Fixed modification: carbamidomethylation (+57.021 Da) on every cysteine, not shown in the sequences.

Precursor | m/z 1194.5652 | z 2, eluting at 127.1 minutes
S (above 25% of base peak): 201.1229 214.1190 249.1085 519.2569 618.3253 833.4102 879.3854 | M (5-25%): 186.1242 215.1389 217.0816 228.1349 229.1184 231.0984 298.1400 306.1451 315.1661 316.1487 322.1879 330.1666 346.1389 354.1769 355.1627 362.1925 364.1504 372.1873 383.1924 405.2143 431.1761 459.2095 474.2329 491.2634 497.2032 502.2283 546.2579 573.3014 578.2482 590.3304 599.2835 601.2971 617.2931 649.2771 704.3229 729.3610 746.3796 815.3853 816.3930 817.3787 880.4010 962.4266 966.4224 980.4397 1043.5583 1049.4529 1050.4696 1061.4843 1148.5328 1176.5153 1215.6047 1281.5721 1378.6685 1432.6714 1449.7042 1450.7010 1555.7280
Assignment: NVTGFVQSPLGDYAFDTVDLTE (99%)
PTMs: none; Formula: C107H158N24O38; Monoisotopic mass: 2387.1169 Da; Mass error: -0.4 ppm; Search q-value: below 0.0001; Protein match: Extracellular solute-binding protein, family 5 (Pden_1671, A1B2M4); Precursor neutral mass: 2387.116 Da
Fragment matches:
249.1085	y2
362.1925	y3
1555.7280	y14
214.1190	b2
315.1661	b3
372.1873	b4
519.2569	b5
618.3253	b6
746.3796	b7
833.4102	b8
1043.5583	b10
1215.6047	b12
1378.6685	b13
1449.7042	b14
231.0984	y2-H2O
459.2095	y4-H2O
298.1400	b3-NH3
354.1769	b4-H2O
355.1627	b4-NH3
502.2283	b5-NH3
601.2971	b6-NH3
729.3610	b7-NH3
816.3930	b8-NH3
1432.6714	b14-NH3
186.1242	a2
491.2634	a5
590.3304	a6
201.1229	VT internal
215.1389	LT internal
217.0816	DT internal
228.1349	VQ internal
229.1184	DL internal
306.1451	TGF internal
316.1487	DTV internal
330.1666	DLT internal
346.1389	FDT-H2O internal
364.1504	FDT internal
383.1924	PLGD internal
405.2143	VTGF internal
431.1761	DTVD internal
497.2032	DYAF internal
546.2579	PLGDY internal
617.2931	PLGDYA internal
1450.7010	b14 M+1

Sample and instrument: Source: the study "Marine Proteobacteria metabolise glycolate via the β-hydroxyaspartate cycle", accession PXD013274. Sample organism: Paracoccus denitrificans PD1222. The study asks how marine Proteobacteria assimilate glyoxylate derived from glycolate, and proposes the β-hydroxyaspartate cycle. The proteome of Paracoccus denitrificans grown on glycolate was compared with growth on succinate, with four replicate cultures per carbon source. Conditions of this sample: strain: PD1222; material: cells; time: mid-exponential phase; extract: SDS lysate, tryptic peptides (SP3). Digest: trypsin. The spectra were recorded on Q Exactive.